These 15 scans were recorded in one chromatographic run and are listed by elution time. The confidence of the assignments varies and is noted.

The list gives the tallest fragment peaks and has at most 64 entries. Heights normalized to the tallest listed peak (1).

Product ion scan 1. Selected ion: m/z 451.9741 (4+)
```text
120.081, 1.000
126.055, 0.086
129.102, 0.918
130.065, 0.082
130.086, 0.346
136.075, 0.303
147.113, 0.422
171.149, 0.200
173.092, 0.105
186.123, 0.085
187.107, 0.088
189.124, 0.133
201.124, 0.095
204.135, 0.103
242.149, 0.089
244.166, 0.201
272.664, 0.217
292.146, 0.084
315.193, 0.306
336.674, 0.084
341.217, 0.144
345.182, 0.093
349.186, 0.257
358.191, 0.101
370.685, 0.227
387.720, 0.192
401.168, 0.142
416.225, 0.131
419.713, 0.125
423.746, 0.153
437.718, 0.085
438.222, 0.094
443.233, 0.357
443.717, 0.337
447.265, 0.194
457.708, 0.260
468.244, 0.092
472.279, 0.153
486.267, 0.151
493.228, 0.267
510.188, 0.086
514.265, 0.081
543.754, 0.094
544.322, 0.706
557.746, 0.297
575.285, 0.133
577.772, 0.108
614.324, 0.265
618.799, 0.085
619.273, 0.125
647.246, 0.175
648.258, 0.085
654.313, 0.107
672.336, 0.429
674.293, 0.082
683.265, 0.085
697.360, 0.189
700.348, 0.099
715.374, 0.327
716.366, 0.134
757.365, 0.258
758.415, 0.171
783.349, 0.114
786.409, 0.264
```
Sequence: ESSS[Dehydrated]HHPGIAEFPSRGK - outside chance; ES[Dehydrated]SSHHPGIAEFPSRGK - outside chance; ESS[Dehydrated]SHHPGIAEFPSRGK - outside chance; E[Dehydrated]SSSHHPGIAEFPSRGK - outside chance
The doubt is over which residue is modified.
Neutral mass: 1803.867 Da
Assignments for the leading candidate:
imm. F: 120.081
y1-H2O: 129.102
y5: 544.322
y1: 147.113
y1-NH3: 130.086
b11²⁺: 557.746
b10²⁺: 493.228
b9²⁺: 457.708
y5²⁺: 272.664
y4: 447.265
b6: 647.246
b8²⁺: 401.168
y16⁴⁺: 419.713
y2: 204.135
y8-NH3²⁺ iso1: 438.222
int. PGIAE: 468.244
int. GIA: 242.149
y2-NH3: 187.107
b5: 510.188
y8-NH3²⁺: 437.718
y2-H2O: 186.123

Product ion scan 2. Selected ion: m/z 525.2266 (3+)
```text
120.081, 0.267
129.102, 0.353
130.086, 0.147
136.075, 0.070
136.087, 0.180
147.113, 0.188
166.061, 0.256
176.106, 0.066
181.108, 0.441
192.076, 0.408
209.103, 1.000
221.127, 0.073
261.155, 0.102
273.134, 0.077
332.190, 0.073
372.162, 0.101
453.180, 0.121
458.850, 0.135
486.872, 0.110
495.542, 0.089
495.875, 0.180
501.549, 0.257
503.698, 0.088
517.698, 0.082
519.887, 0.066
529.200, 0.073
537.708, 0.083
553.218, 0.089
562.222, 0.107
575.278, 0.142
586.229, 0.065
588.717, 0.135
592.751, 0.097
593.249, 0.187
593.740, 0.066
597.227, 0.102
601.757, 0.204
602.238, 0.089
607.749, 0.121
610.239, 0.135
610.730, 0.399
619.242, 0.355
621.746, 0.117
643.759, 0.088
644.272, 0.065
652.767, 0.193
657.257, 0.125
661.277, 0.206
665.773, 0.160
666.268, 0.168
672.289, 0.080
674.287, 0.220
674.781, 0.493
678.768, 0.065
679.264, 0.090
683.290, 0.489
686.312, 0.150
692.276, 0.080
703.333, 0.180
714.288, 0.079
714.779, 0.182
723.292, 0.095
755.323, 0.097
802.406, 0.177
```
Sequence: no peptide assigned
Neutral mass: 1572.658 Da

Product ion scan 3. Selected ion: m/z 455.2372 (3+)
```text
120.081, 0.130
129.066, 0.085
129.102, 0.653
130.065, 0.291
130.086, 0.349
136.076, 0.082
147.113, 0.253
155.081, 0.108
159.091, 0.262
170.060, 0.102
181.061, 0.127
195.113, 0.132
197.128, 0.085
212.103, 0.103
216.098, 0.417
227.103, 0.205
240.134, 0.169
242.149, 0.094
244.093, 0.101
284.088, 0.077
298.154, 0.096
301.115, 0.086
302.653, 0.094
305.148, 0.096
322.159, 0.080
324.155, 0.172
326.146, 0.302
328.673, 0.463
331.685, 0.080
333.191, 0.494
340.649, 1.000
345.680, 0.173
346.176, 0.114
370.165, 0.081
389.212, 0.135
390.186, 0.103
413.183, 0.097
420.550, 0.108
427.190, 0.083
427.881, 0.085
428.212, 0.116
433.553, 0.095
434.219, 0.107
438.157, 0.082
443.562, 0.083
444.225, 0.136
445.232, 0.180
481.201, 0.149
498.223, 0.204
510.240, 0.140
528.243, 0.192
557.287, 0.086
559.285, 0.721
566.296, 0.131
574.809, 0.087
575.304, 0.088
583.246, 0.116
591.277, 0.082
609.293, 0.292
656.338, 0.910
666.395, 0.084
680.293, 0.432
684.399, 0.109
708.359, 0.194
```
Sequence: SQLQKVPPEWK with an aluminium ion in place of three protons (+23.958 Da); the site is not settled - probable
Neutral mass: 1362.690 Da
Assignments:
y5²⁺: 340.649
y1-H2O: 129.102
y2: 333.191
y5: 680.293
b2: 216.098
y1-NH3: 130.086
b10²⁺: 609.293
imm. W: 159.091
y1: 147.113
y7-H2O²⁺: 445.232
y9-NH3²⁺: 566.296
y4: 583.246
b6: 684.399
y6²⁺: 390.186
y9²⁺: 574.809
b6-H2O: 666.395

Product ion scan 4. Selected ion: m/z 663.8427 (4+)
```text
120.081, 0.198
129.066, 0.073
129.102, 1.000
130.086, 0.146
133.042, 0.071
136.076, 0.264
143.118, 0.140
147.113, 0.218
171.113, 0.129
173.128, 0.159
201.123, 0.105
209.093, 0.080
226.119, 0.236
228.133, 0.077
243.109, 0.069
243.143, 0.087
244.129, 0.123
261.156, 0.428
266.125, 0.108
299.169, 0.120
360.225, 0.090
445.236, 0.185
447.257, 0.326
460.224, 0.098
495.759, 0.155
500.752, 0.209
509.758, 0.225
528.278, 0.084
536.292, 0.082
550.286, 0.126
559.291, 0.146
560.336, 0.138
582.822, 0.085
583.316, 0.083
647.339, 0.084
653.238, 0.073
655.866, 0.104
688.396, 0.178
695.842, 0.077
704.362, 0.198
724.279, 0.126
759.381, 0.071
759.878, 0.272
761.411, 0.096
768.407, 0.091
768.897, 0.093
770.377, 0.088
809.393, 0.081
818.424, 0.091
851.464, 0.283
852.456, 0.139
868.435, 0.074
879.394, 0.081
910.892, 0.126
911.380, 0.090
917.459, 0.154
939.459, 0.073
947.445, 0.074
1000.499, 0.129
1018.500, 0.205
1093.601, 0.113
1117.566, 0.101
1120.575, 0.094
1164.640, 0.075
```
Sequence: [Carbamidomethyl]-VKAHYGGFTVQNEANKYQISVNK - uncertain; VKAH[Carbamidomethyl]YGGFTVQNEANKYQISVNK - outside chance
The doubt is over which residue is modified.
Neutral mass: 2651.342 Da
Assignments for the leading candidate:
a1: 129.102
y2: 261.156
y4: 447.257
y7: 851.464
y13-NH3²⁺: 759.878
imm. Y: 136.076
b9²⁺: 509.758
y1: 147.113
b9-H2O²⁺: 500.752
b9: 1018.500
imm. F: 120.081
y12²⁺: 704.362
y6: 688.396
int. TV-CO: 173.128
b8: 917.459
b10²⁺: 559.291
y1-NH3: 130.086
y5: 560.336
b9-H2O: 1000.499
b10-H2O²⁺: 550.286
y2-NH3: 244.129
y9: 1093.601
int. TV: 201.123
b10: 1117.566
y13²⁺: 768.407
y3: 360.225
y2-H2O: 243.143
y10²⁺: 582.822
y11²⁺: 647.339
int. VQ: 228.133
y12-NH3²⁺: 695.842
y10: 1164.640
y15²⁺: 868.435
y13-H2O²⁺: 759.381
int. QN: 243.109

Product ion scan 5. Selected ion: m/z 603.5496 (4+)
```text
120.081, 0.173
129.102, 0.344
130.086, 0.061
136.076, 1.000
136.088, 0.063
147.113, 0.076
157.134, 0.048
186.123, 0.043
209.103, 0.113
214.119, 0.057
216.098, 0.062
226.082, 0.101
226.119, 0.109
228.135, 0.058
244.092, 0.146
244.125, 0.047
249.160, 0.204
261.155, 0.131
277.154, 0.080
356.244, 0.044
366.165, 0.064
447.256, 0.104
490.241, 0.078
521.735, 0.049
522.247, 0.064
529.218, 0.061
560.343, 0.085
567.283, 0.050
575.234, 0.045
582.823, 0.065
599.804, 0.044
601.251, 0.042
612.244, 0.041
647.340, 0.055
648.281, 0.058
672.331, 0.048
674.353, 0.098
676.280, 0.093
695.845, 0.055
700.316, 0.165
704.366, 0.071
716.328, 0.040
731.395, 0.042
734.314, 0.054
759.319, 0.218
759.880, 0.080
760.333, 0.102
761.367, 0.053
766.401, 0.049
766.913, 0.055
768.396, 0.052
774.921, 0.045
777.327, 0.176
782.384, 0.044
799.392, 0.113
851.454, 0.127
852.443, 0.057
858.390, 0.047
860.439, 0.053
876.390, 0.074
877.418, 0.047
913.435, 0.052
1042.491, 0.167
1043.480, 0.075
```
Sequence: [Carbamyl]-AHYGGFTVQNEANKYQISVNK - uncertain
Neutral mass: 2410.169 Da
Assignments:
imm. Y: 136.076
y1-H2O: 129.102
b7-H2O: 759.319
b7: 777.327
imm. F: 120.081
int. NE: 244.092
y2: 261.155
y7: 851.454
y4: 447.256
int. NE-H2O: 226.082
b6: 676.280
y5: 560.343
y13-NH3²⁺: 759.880
y1: 147.113
b8: 876.390
y12²⁺: 704.366
y10²⁺: 582.823
int. NE-CO: 216.098
b5: 529.218
y1-NH3: 130.086
int. VQ: 228.135
int. VN: 214.119
y12-NH3²⁺: 695.845
y11²⁺: 647.340
y13²⁺: 768.396
b8-H2O: 858.390
y2-NH3: 244.125
int. VN-CO: 186.123

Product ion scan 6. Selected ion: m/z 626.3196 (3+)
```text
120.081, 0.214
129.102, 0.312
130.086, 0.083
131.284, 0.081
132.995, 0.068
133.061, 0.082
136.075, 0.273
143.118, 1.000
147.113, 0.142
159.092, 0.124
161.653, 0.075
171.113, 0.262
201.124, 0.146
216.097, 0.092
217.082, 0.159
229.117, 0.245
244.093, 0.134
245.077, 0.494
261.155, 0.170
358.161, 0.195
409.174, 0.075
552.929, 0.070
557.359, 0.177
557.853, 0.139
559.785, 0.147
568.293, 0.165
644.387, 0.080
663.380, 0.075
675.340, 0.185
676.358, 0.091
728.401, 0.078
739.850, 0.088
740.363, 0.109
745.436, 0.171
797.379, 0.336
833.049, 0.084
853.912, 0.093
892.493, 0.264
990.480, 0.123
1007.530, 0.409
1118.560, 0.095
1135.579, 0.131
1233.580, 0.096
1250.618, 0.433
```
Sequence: GLIDEVN[Deamidated]QDFTNRINK - secure
PTMs: deamidation on N7 | Neutral mass: 1875.937 Da
Assignments:
a2: 143.118
int. DE: 245.077
y10: 1250.618
y8: 1007.530
y13²⁺: 797.379
y1-H2O: 129.102
y7: 892.493
b2: 171.113
int. ID: 229.117
imm. F: 120.081
int. IDE: 358.161
y11²⁺: 675.340
y6: 745.436
y2: 261.155
y9²⁺: 568.293
int. DE-CO: 217.082
y9-NH3²⁺: 559.785
int. ID-CO: 201.124
y1: 147.113
int. N[Deamidated]Q: 244.093
y9: 1135.579
b11: 1233.580
y9-NH3: 1118.560
y14²⁺: 853.912
int. TN: 216.097
y1-NH3: 130.086
y5: 644.387
y6-NH3: 728.401

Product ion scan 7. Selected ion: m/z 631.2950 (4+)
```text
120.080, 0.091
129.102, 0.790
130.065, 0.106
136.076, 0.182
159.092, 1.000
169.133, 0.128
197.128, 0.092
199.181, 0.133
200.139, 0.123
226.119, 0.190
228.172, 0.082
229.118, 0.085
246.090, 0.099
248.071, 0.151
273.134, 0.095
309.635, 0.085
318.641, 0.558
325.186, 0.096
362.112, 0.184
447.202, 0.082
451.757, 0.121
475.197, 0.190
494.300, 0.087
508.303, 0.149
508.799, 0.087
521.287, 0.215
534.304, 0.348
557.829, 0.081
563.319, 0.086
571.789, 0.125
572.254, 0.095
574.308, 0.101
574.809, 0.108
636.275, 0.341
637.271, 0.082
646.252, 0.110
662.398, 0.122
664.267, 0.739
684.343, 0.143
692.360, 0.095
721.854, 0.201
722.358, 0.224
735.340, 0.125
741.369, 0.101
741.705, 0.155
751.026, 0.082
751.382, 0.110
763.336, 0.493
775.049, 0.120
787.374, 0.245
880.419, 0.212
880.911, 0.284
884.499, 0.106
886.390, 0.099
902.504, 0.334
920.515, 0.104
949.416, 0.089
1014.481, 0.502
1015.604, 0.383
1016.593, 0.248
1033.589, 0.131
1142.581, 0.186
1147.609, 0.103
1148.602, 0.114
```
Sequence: HGT[Dehydrated]DDGVVWMNWKGSWYSMRK - outside chance; HGTD[Dehydrated]DGVVWMNWKGSWYSMRK - outside chance; HGTDD[Dehydrated]GVVWMNWKGSWYSMRK - outside chance
The doubt is over which residue is modified.
Neutral mass: 2521.151 Da
Assignments for the leading candidate:
imm. W: 159.092
y1-H2O: 129.102
b7: 664.267
y8: 1014.481
b8: 763.336
a7: 636.275
y12²⁺: 787.374
y11²⁺ iso1: 722.358
y4: 521.287
y13²⁺: 880.419
y11²⁺: 721.854
y9: 1142.581
imm. Y: 136.076
y5: 684.343
y9²⁺: 571.789
a8: 735.340
b7-H2O: 646.252
b9: 949.416

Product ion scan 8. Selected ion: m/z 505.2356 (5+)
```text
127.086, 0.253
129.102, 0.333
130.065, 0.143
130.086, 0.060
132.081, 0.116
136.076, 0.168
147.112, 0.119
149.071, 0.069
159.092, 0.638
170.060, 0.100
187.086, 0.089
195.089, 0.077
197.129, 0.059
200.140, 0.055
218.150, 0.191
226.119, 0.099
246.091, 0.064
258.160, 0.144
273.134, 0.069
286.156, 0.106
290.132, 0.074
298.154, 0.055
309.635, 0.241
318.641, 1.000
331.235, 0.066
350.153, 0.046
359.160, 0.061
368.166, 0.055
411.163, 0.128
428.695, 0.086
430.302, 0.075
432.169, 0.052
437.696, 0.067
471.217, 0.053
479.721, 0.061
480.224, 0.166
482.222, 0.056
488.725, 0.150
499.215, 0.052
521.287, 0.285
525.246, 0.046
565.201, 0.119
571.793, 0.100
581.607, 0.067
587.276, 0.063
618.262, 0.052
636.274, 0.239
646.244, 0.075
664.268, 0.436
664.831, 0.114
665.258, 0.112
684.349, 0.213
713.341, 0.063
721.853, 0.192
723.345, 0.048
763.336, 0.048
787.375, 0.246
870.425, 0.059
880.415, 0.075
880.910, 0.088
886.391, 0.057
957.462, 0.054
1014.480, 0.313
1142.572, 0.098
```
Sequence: HGTDD[Dehydrated]GVVWMNWKGSWYSMRK - favoured; HGT[Dehydrated]DDGVVWMNWKGSWYSMRK - outside chance; HGTD[Dehydrated]DGVVWMNWKGSWYSMRK - outside chance
The doubt is over which residue is modified.
Neutral mass: 2521.142 Da
Assignments for the leading candidate:
imm. W: 159.092
b7: 664.268
y1-H2O: 129.102
y8: 1014.480
y4: 521.287
y12²⁺: 787.375
a7: 636.274
y5: 684.349
y11²⁺: 721.853
imm. Y: 136.076
int. VW-CO: 258.160
b4: 411.163
y1: 147.112
b6: 565.201
y10²⁺: 664.831
int. VW: 286.156
y9²⁺: 571.793
y9: 1142.572
y13²⁺ iso1: 880.910
b2: 195.089
y13²⁺: 880.415
int. MN: 246.091
y11-NH3²⁺: 713.341
y13³⁺: 587.276
y1-NH3: 130.086
y6: 870.425
y7: 957.462
int. WMN: 432.169
b8: 763.336
y12³⁺: 525.246
int. WY: 350.153

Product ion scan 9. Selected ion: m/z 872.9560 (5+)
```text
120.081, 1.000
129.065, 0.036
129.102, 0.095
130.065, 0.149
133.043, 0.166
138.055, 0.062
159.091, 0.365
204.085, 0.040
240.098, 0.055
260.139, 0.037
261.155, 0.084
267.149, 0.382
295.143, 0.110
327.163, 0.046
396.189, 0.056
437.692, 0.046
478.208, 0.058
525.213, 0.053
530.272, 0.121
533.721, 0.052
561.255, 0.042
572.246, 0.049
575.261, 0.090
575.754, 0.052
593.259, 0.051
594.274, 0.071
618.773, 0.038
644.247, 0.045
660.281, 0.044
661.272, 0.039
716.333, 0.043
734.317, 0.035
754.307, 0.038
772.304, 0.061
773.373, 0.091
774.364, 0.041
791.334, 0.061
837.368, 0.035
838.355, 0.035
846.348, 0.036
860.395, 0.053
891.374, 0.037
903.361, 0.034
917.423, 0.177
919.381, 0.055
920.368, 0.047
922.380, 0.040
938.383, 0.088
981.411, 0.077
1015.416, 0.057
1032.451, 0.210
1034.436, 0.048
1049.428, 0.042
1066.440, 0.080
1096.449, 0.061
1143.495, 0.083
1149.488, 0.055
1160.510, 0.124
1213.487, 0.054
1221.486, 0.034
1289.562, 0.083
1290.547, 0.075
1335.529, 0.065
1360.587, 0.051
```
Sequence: unassigned
Neutral mass: 4359.744 Da

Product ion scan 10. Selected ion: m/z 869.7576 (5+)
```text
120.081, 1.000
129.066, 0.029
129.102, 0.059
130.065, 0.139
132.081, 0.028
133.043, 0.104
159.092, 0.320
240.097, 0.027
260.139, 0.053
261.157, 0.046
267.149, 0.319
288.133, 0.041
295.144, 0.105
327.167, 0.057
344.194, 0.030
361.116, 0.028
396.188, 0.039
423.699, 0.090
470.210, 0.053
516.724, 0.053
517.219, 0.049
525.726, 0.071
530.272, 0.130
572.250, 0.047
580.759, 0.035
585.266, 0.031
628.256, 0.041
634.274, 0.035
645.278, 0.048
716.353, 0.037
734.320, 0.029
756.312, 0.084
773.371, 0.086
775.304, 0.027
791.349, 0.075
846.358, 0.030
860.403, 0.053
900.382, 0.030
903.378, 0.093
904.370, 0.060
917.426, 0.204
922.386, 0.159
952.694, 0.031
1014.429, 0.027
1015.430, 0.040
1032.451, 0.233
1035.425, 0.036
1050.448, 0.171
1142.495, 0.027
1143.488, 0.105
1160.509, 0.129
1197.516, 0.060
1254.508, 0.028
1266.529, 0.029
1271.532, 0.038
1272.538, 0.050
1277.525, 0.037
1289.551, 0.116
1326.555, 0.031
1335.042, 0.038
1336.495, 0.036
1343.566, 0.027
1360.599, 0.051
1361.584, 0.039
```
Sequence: not identified
Neutral mass: 4343.752 Da

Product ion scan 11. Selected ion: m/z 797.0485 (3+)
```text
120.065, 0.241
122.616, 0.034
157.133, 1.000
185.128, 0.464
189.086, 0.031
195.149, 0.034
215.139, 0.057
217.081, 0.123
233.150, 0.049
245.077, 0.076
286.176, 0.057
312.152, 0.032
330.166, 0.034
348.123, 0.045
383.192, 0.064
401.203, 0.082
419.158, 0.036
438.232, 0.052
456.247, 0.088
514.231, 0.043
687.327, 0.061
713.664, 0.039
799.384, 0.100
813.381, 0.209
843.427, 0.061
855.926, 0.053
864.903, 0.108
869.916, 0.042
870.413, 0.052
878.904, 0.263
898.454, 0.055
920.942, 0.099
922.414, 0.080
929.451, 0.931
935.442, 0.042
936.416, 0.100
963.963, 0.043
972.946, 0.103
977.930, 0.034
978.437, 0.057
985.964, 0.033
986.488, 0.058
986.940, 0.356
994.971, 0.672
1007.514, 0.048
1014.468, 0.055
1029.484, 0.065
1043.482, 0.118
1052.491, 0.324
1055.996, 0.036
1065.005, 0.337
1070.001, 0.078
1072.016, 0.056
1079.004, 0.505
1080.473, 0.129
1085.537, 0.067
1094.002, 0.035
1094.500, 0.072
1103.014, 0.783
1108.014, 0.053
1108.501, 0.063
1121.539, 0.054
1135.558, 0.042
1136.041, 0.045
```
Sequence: ALTDMPQMRMELERPGGNEIT - probable
PTMs: none | Neutral mass: 2388.124 Da | Peptide ends: one end was not made by the enzyme
Assignments:
a2: 157.133
y16²⁺: 929.451
y19²⁺: 1103.014
y17²⁺: 994.971
b19²⁺: 1079.004
b2: 185.128
y18²⁺: 1052.491
y1: 120.065
int. TD: 217.081
y18-H2O²⁺: 1043.482
y16-NH3²⁺: 920.942
b4: 401.203
b19-H2O²⁺: 1070.001
y19-NH3²⁺: 1094.500
b4-H2O: 383.192
y7: 687.327
y8: 843.427
y2-H2O: 215.139
b3: 286.176
b18²⁺: 1014.468
y2: 233.150
int. TDM: 348.123
b5-H2O: 514.231
b20²⁺: 1135.558
y19-H2O²⁺: 1094.002
int. LTD: 330.166
y17-H2O²⁺: 985.964
int. TD-CO: 189.086

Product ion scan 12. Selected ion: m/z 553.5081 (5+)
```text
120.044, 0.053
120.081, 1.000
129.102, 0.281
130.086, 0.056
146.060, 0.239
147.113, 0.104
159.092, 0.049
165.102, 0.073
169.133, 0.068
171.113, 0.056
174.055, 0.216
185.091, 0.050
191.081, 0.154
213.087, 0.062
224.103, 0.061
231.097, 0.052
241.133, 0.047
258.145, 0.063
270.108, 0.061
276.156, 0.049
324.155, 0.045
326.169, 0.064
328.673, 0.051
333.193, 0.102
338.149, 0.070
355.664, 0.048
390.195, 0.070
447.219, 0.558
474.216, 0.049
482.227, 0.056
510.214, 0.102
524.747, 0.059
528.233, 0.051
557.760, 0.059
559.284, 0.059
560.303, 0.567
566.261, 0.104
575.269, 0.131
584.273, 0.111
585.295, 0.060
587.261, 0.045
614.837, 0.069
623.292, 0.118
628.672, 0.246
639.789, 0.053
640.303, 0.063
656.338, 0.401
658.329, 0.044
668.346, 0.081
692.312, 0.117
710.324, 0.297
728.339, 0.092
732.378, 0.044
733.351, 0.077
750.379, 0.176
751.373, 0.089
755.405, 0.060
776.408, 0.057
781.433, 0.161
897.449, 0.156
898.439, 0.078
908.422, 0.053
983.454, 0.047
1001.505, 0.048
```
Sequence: MKPVPDLVPGNFKSQLQKVPPEWK picked at isotope +1 - probable
PTMs: none | Neutral mass: 2762.504 Da (M+1 peak)
Assignments:
imm. F: 120.081
y5: 656.338
y1-H2O: 129.102
b7: 781.433
y1: 147.113
y2: 333.193
b6: 668.346
int. PDL: 326.169
y6: 755.405
y4: 559.284
y1-NH3: 130.086
y5²⁺: 328.673
imm. W: 159.092
int. PPE: 324.155

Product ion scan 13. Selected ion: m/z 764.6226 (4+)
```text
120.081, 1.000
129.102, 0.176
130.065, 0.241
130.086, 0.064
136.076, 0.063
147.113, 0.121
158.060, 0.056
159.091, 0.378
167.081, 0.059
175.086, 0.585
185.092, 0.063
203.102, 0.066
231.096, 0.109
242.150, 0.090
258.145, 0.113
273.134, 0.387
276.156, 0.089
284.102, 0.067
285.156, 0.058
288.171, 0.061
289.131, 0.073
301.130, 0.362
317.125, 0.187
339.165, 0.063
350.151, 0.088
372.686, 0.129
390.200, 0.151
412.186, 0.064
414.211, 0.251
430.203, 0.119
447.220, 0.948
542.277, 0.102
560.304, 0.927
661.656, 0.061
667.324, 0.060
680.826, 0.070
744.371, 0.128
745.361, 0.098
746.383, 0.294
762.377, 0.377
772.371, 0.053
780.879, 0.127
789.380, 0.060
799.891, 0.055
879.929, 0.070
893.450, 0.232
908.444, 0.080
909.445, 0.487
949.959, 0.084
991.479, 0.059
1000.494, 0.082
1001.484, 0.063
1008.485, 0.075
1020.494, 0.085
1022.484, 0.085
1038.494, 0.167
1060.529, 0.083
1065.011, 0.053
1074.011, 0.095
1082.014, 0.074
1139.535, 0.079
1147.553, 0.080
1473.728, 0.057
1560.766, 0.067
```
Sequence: NWIQYKEGFGHLSPTGTTEFW[Oxidation]LGNEK - favoured
Neutral mass: 3054.461 Da
Assignments:
imm. F: 120.081
y4: 447.220
y5: 560.304
y7: 909.445
a2: 273.134
imm. W: 159.091
y6: 762.377
b2: 301.130
b3: 414.211
y1-H2O: 129.102
y8: 1038.494
y3: 390.200
y6-H2O²⁺: 372.686
y6-H2O: 744.371
b13²⁺: 780.879
y1: 147.113
y2-H2O: 258.145
int. TE: 231.096
b4: 542.277
y6-NH3: 745.361
b19²⁺: 1074.011
int. IQ: 242.150
y2: 276.156
int. FW[Oxidation]: 350.151
b17-H2O²⁺: 949.959
b18-H2O²⁺: 1000.494
b20²⁺: 1147.553
b16²⁺: 908.444
y9: 1139.535
b15²⁺: 879.929
b11²⁺: 680.826
b13: 1560.766
b2-NH3: 284.102
int. TT: 203.102
y1-NH3: 130.086
b8-H2O: 1001.484
imm. Y: 136.076
int. SP: 185.092
int. SP-H2O: 167.081
int. LGN: 285.156
b12: 1473.728
b13-NH3²⁺: 772.371
b19-H2O²⁺: 1065.011

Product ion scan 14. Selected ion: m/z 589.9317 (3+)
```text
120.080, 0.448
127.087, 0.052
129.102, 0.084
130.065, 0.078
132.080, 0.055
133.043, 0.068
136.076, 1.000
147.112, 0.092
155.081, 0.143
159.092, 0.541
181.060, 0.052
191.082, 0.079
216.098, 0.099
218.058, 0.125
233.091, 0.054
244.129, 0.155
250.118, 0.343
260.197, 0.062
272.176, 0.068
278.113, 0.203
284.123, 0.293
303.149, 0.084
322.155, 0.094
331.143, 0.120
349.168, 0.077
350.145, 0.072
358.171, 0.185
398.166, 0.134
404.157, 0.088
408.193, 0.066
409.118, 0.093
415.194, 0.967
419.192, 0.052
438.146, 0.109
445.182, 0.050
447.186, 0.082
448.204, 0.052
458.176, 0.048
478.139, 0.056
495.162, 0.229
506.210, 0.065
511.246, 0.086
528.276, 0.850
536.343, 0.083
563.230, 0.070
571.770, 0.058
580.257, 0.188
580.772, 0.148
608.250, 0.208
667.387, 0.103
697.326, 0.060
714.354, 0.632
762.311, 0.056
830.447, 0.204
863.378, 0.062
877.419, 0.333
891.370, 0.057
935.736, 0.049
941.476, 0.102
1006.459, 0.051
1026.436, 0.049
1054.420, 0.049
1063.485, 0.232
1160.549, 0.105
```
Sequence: NYC[Carbamidomethyl]GLPGEYWLGND[Dehydrated]K - probable
PTMs: carbamidomethylation on C3 and dehydration on D14 | Neutral mass: 1766.773 Da
Assignments:
imm. Y: 136.076
y4: 415.194
y5: 528.276
y6: 714.354
imm. W: 159.092
a2: 250.118
y7: 877.419
int. PGE: 284.123
y9: 1063.485
b4: 495.162
b5: 608.250
b2: 278.113
a5: 580.257
y3: 358.171
y2: 244.129
y10²⁺: 580.772
int. PG: 155.081
y4-NH3: 398.166
int. C[Carbamidomethyl]G: 218.058
int. C[Carbamidomethyl]GL: 331.143
b3: 438.146
y10: 1160.549
y1: 147.112
y5-NH3: 511.246
y1-H2O: 129.102
int. PGEY: 447.186
y6-NH3²⁺: 349.168
imm. C(cam): 133.043
y6-NH3: 697.326
y10-H2O²⁺: 571.770
b8: 891.370
b4-NH3: 478.139
int. PG-CO: 127.087
y8: 1006.459
a9: 1026.436
b9: 1054.420

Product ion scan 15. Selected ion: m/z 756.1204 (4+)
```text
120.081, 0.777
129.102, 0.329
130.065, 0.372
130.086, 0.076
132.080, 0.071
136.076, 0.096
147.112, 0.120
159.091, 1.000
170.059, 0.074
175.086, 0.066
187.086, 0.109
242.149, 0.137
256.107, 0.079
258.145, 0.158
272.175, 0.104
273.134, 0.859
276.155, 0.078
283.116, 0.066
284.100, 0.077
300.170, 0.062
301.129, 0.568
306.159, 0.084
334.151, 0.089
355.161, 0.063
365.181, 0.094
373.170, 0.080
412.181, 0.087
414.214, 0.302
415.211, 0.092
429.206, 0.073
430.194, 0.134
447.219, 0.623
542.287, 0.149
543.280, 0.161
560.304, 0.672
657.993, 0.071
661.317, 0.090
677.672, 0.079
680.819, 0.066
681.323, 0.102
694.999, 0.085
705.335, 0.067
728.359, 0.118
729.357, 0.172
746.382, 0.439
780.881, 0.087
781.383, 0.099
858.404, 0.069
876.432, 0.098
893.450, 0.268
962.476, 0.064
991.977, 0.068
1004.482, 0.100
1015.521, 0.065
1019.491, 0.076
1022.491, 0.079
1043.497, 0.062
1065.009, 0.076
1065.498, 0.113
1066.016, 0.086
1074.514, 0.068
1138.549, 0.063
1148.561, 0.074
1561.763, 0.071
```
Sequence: NWIQYKEGFGHLSPTGT[Dehydrated]TEFWLGNEK - outside chance; NWIQYKEGFGHLSPTGTT[Dehydrated]EFWLGNEK - outside chance; NWIQYKEGFGHLSPT[Dehydrated]GTTEFWLGNEK - outside chance
The doubt is over which residue is modified.
Neutral mass: 3020.452 Da
Assignments for the leading candidate:
imm. W: 159.091
a2: 273.134
imm. F: 120.081
y5: 560.304
y4: 447.219
b2: 301.129
y6: 746.382
y1-H2O: 129.102
b3: 414.214
y7: 893.450
y6-NH3: 729.357
y5-NH3: 543.280
y2-H2O: 258.145
y5-H2O: 542.287
int. IQ: 242.149
y4-NH3: 430.194
y1: 147.112
y3-NH3²⁺: 187.086
int. WI-CO: 272.175
b11²⁺ iso1: 681.323
y8-H2O: 1004.482
b13²⁺ iso1: 781.383
y7-NH3: 876.432
imm. Y: 136.076
y6-NH3²⁺: 365.181
b13²⁺: 780.881
y3-NH3: 373.170
y8: 1022.491
y2: 276.155
b2-NH3: 284.100
b8: 1019.491
y1-NH3: 130.086
b19²⁺: 1065.009
b9-H2O: 1148.561
y4-H2O: 429.206
b18-NH3²⁺: 991.977
b5: 705.335
b2-H2O: 283.116
b11²⁺: 680.819
b7: 962.476
b20²⁺: 1138.549
int. WI: 300.170

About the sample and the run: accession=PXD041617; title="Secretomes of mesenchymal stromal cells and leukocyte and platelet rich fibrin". Sample origin: Homo sapiens. Conditioned media (48 h supplement-free culture or L-PRF), 3 kDa ultrafiltration, BCA assay, 10 µg protein trypsin digested; 0.5 µg peptides on Ultimate 3000 nano-LC with Orbitrap Exploris 480, label-free quantitation. Sample details: material: L-PRF conditioned medium; extract: conditioned medium, 3 kDa ultrafiltration. Proteolytic enzyme: trypsin. The experiment used HCD for fragmentation.